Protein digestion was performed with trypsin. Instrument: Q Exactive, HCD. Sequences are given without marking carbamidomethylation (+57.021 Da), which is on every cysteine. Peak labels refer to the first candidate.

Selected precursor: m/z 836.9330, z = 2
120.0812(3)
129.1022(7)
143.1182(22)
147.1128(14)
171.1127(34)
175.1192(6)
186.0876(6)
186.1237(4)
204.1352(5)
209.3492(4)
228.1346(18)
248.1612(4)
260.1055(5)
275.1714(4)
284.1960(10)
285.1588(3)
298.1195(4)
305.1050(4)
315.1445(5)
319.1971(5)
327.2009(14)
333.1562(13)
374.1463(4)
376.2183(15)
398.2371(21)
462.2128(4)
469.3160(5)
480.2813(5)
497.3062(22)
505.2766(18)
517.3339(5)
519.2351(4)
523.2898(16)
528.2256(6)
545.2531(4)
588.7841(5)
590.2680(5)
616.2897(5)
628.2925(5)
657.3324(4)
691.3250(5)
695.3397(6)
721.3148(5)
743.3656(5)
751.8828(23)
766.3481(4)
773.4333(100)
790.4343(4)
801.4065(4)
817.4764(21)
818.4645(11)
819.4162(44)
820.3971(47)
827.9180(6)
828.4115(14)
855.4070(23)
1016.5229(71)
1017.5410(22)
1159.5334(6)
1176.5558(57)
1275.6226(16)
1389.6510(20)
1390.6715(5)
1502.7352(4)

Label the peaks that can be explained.
129.1022: y1-H2O, 143.1182: a2, 147.1128: y1, 171.1127: b2, 228.1346: internal LN, 260.1055: internal VC, 284.1960: b3, 327.2009: internal VLN, 374.1463: internal NVC, 398.2371: b4, 469.3160: a5, 480.2813: b5-NH3, 497.3062: b5, 517.3339: y4, 588.7841: y10^2, 628.2925: internal PESGEK, 657.3324: b6, 695.3397: y12^2, 743.3656: y13-NH3^2, 751.8828: y13^2, 790.4343: y7, 801.4065: y14^2, 827.9180: precursor-H2O^2, 828.4115: precursor-NH3^2, 1016.5229: y9, 1159.5334: y10-NH3, 1176.5558: y10, 1275.6226: y11, 1389.6510: y12, 1502.7352: y13

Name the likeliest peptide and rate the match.
AVLNVCPESGEKLEK
Estimated confidence: very strong

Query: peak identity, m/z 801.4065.
Assignment for m/z 801.4065: y14^2, i.e. the last 14 residues (VLNVCPESGEKLEK), charge 2+.

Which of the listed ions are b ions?
b2, b3, b4, b5 and b6.

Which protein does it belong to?
Uncharacterized protein (PSYICH_LOCUS2959, A0A9P0G473), residues 53 to 67.

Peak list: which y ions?
y1, y4, y7, y9, y10, y11, y12, y13 and y14.